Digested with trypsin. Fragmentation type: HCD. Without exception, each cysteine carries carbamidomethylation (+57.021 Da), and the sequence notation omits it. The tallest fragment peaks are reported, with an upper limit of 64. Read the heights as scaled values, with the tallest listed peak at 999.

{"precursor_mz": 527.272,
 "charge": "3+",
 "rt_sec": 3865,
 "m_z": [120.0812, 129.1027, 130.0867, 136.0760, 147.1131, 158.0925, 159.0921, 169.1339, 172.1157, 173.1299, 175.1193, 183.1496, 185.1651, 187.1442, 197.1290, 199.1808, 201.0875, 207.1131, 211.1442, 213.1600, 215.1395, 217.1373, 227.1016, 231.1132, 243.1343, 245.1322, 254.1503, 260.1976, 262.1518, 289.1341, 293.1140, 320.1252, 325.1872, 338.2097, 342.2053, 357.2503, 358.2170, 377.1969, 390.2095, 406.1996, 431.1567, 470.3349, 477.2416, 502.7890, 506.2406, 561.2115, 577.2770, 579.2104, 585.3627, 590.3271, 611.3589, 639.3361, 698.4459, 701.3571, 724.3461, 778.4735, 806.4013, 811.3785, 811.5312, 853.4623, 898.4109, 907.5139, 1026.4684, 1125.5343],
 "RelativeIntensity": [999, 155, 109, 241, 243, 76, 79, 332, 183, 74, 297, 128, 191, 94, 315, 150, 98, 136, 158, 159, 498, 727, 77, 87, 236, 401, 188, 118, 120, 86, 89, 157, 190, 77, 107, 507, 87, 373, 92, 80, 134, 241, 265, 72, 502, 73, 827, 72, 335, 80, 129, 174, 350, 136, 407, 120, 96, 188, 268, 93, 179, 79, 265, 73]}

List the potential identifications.
MILPVGASSFAEAMR (0.99)

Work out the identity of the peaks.
* 120.0812 = imm. F
* 158.0925 = y1-NH3
* 169.1339 = internal PV-CO
* 175.1193 = y1
* 183.1496 = internal LP-CO
* 197.1290 = internal PV
* 201.0875 = internal AE
* 211.1442 = internal LP
* 217.1373 = a2
* 245.1322 = b2
* 254.1503 = internal PVG
* 289.1341 = y2-NH3
* 325.1872 = internal PVGA
* 358.2170 = b3
* 377.1969 = y3
* 506.2406 = y4
* 577.2770 = y5
* 611.3589 = b6
* 724.3461 = y6
* 811.3785 = y7
* 898.4109 = y8
* 1026.4684 = y10
* 1125.5343 = y11

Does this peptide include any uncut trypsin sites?
None were missed.

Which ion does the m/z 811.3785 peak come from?
The ion y7 accounts for m/z 811.3785: the last 7 residues (SFAEAMR), charge 1+.

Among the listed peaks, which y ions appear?
y1, y3, y4, y5, y6, y7, y8, y10 and y11.